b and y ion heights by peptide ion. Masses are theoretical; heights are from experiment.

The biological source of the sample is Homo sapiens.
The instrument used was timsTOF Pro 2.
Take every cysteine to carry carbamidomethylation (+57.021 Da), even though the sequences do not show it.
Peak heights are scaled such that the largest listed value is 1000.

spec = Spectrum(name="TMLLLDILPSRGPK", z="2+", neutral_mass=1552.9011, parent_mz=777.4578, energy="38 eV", mz=[346.180,459.264,572.348,641.373,687.375,754.457,867.541,913.543,982.568,1095.652,1208.736], height=[820,648,514,432,739,865,964,658,81,1000,775], assignment=["b3","b4","b5","y6","b6","y7","y8","b8","y9","y10","y11"])

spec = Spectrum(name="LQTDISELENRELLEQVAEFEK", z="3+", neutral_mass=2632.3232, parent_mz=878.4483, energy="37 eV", mz=[343.198,423.224,458.225,571.309,603.324,623.304,658.341,714.852,722.372,787.383,802.918,850.430,867.439,892.457,923.981,979.473,988.502,1029.510,1032.018,1088.560,1092.557,1146.074,1196.598,1244.116,1260.627,1299.654], height=[844,377,419,719,575,407,401,665,653,503,443,575,587,802,515,383,371,485,479,1000,449,683,665,281,258,413], assignment=["b3","y3","b4","b5","y10++","y5","b6","b12++","y6","b7","y13++","y7","y14++","b15++","y15++","y8","y16++","b9","y17++","y18++","y9","y19++","y20++","b21++","y21++","b11"])

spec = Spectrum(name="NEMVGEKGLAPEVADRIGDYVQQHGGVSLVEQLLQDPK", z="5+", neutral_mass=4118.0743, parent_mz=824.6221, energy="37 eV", mz=[244.093,244.166,359.193,375.133,421.243,474.202,485.764,487.251,535.298,600.335,660.266,713.401,713.419,788.361,841.478,845.382,938.500,970.520,1029.503,1069.589,1126.556,1186.581,1269.705,1540.731], height=[509,965,552,313,348,457,678,374,317,1000,383,374,917,356,496,257,644,226,335,465,174,513,278,352], assignment=["b2","y2","y3","b3","y7++","b4","y8++","y4","y9++","y5","b6","y13++","y6","b7","y7","b8","y17++","y8","b10","y9","b11","b22++","y11","b15"])